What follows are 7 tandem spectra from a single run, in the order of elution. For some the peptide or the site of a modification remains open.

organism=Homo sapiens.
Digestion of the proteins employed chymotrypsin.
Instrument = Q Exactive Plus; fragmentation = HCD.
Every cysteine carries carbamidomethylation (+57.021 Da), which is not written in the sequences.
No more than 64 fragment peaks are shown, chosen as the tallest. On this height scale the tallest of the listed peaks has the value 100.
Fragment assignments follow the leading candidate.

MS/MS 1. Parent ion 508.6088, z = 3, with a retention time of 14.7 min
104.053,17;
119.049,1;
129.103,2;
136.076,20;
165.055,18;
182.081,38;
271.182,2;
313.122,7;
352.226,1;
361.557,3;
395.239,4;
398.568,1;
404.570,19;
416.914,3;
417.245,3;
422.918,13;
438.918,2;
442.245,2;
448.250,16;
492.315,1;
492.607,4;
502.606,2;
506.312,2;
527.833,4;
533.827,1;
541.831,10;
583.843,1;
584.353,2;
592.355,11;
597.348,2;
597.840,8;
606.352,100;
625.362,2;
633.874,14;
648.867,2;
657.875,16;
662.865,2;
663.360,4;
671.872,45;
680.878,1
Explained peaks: y1 (182.081) | y2 (313.122) | b10^2+ (506.312) | b11^2+ (541.831) | b12^2+ (606.352) | b13^2+ (671.872) | b12-H2O^2+ (597.348) | b12-NH3^2+ (597.840) | b13-H2O^2+ (662.865) | b13-NH3^2+ (663.360) | parent-H2O^3+ (502.606) | M immonium (104.053) | Y immonium (136.076)
Plausible peptides:
1. RGKAGVKRSAAEMY: 90%

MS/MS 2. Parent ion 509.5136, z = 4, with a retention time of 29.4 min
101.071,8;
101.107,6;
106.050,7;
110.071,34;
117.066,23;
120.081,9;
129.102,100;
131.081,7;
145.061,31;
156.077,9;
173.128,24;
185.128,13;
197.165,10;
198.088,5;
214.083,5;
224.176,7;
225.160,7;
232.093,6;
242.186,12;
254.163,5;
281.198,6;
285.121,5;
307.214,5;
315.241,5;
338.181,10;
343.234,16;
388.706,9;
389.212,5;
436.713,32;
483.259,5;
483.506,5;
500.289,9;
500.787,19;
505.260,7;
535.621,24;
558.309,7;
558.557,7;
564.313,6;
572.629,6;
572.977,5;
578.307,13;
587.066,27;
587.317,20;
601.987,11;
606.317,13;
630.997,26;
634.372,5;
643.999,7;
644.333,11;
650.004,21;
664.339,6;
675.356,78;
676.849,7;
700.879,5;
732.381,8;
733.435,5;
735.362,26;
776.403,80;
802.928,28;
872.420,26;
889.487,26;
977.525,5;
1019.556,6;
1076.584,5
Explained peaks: y1 (106.050) | y6 (606.317) | y7 (735.362) | y8 (872.420) | y8^2+ (436.713) | y15^2+ (802.928) | y15^3+ (535.621) | y16^3+ (578.307) | y17^3+ (601.987) | y18^3+ (630.997) | y19^3+ (650.004) | b2 (145.061) | b3 (232.093) | b19^3+ (643.999) | b3-H2O (214.083) | b4-H2O (285.121) | a2 (117.066) | parent-NH3^4+ (505.260) | Q immonium (101.071) | H immonium (110.071) | b19^3+ isotope (644.333)
Plausible peptides:
1. SGSAQPRPPSVVHESRSAVS: 90%

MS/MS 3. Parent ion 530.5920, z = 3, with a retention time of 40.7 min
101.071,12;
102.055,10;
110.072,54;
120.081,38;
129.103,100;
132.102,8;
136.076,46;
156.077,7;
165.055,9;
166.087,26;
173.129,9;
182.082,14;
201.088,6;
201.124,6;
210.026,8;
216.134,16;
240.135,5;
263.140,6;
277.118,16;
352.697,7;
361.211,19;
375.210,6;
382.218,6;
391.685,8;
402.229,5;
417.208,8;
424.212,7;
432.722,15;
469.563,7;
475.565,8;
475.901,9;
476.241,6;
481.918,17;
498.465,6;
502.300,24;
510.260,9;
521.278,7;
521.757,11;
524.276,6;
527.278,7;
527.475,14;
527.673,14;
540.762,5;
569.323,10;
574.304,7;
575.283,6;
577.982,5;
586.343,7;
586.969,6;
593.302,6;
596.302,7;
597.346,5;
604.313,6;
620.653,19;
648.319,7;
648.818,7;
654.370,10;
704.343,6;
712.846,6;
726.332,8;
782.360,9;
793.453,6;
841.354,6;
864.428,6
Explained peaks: y1 (166.087) | y4 (510.260) | y6 (726.332) | y7 (841.354) | b5 (586.343) | b6^2+ (375.210) | b7 (864.428) | b7^2+ (432.722) | b8^2+ (476.241) | b9^2+ (540.762) | b11^2+ (648.319) | b12^2+ (712.846) | y2-H2O (277.118) | b5-NH3 (569.323) | b7-NH3^2+ (424.212) | b12-NH3^2+ (704.343) | E immonium (102.055) | F immonium (120.081) | Y immonium (136.076) | b11^2+ isotope (648.818)
Plausible peptides:
1. KRFPGYDSESKEF: 99%

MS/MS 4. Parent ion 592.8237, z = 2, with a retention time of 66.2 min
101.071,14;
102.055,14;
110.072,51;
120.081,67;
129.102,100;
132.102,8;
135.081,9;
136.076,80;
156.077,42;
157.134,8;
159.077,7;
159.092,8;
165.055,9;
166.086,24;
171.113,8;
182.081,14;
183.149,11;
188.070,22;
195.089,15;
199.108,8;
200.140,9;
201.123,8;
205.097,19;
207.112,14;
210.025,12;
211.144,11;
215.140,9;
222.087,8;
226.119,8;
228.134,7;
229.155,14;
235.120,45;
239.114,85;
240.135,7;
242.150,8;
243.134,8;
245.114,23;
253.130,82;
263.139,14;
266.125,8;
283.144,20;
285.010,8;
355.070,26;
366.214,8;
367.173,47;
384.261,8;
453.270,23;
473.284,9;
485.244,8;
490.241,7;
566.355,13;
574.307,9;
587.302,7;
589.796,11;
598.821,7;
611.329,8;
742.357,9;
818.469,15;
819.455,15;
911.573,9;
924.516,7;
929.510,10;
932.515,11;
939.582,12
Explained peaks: y1 (156.077) | y2 (253.130) | y3 (366.214) | y7 (818.469) | b2 (239.114) | b3 (367.173) | b8 (932.515) | y2-H2O (235.120) | y8-NH3 (929.510) | int PLEL (453.270) | int PLELL (566.355) | Q immonium (101.071) | E immonium (102.055) | H immonium (110.072)
Plausible peptides:
1. THQPLELLPH: 99%

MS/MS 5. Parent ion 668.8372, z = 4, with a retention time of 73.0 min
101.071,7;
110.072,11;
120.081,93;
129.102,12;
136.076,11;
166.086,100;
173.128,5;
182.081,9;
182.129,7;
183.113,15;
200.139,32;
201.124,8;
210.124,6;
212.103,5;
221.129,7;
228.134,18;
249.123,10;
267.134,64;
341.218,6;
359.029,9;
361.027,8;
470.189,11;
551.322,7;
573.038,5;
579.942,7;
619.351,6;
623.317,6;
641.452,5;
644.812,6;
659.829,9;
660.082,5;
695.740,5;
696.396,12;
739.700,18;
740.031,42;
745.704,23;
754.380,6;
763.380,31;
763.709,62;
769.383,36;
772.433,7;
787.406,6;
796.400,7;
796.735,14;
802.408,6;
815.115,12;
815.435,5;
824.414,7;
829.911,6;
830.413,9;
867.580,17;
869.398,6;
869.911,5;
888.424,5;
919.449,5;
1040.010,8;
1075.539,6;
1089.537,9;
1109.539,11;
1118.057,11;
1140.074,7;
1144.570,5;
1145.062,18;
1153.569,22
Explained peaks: y1 (166.086) | y2 (267.134) | b2 (228.134) | b3 (341.218) | b19^2+ (1118.057) | b19^3+ (745.704) | b20^2+ (1153.569) | b20^3+ (769.383) | b21^3+ (802.408) | y2-H2O (249.123) | b2-H2O (210.124) | b5-H2O (551.322) | b11-NH3^2+ (644.812) | b20-H2O^2+ (1144.570) | b20-NH3^2+ (1145.062) | a1 (101.071) | a2 (200.139) | int IS-CO (173.128) | int IS-H2O (183.113) | int IS (201.124) | H immonium (110.072) | F immonium (120.081)
Plausible peptides:
1. QVLIDARDCPHISQRSQTEAVTF via the M+1 peak: 90%

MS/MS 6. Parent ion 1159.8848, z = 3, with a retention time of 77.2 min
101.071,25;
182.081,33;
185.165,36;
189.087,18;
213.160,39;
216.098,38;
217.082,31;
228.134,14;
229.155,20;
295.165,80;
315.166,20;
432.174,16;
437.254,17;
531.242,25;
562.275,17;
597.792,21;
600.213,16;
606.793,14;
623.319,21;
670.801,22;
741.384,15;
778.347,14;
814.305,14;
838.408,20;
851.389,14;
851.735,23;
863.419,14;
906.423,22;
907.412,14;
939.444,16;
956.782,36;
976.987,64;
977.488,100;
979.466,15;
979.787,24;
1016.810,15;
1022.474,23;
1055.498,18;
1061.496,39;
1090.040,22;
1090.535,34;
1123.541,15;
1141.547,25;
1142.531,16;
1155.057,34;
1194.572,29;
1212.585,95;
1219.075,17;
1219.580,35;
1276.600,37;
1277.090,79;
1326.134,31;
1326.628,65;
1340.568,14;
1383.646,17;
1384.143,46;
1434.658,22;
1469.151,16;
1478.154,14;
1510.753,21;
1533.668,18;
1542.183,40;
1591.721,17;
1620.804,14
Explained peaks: y1 (182.081) | y2 (295.165) | b6 (623.319) | b9 (838.408) | b10 (939.444) | b12 (1141.547) | b13 (1212.585) | b13^2+ (606.793) | b21^2+ (976.987) | b23^2+ (1090.040) | b25^2+ (1219.075) | b26^2+ (1276.600) | b27^2+ (1326.134) | b28^2+ (1383.646) | b11-H2O (1022.474) | b12-H2O (1123.541) | b12-H2O^2+ (562.275) | b13-H2O (1194.572) | b13-H2O^2+ (597.792) | b30-NH3^2+ (1469.151) | int SGA (216.098) | int SQV (315.166) | int DTSQ (432.174) | int PEEED (600.213) | Q immonium (101.071) | b21^2+ isotope (977.488) | b23^2+ isotope (1090.535) | b25^2+ isotope (1219.580) | b26^2+ isotope (1277.090) | b27^2+ isotope (1326.628) | b28^2+ isotope (1384.143)
Plausible peptides:
1. LDSGIHSGATTTAPSLSGKGNPEEEDVDTSQVLY via the M+2 peak: 70%
2. LDSGIHSGATTTAPSLSGKGN(+0.98)PEEEDVDTSQVLY via the M+1 peak: 20%
The 1 Da shift has two readings: isotope or deamidation.

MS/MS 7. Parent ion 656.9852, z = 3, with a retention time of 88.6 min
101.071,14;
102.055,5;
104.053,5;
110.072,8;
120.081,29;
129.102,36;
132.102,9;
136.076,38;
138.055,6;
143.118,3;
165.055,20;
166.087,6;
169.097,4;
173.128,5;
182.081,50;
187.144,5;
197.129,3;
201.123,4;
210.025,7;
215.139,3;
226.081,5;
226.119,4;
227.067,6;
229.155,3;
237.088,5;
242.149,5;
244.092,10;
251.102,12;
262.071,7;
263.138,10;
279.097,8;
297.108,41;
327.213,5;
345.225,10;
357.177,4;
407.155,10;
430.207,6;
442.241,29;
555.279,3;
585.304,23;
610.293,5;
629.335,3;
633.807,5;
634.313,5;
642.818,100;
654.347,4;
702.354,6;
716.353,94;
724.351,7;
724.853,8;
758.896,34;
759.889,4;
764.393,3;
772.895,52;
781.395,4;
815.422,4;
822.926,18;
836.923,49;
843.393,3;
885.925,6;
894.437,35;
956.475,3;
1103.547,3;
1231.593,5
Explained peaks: y1 (182.081) | y2 (297.108) | b3 (327.213) | b4 (442.241) | b11^2+ (585.304) | b12^2+ (642.818) | b13^2+ (716.353) | b14^2+ (772.895) | b15^2+ (836.923) | b16^2+ (894.437) | y2-H2O (279.097) | y3-H2O (407.155) | b12-H2O^2+ (633.807) | b16-NH3^2+ (885.925) | a2 (143.118) | int LQ (242.149) | int QD (244.092) | int LQD (357.177) | Q immonium (101.071) | F immonium (120.081) | Y immonium (136.076) | b12-H2O^2+ isotope (634.313)
Plausible peptides:
1. GIRN(+0.98)GSRLQADDFLQDY: 98%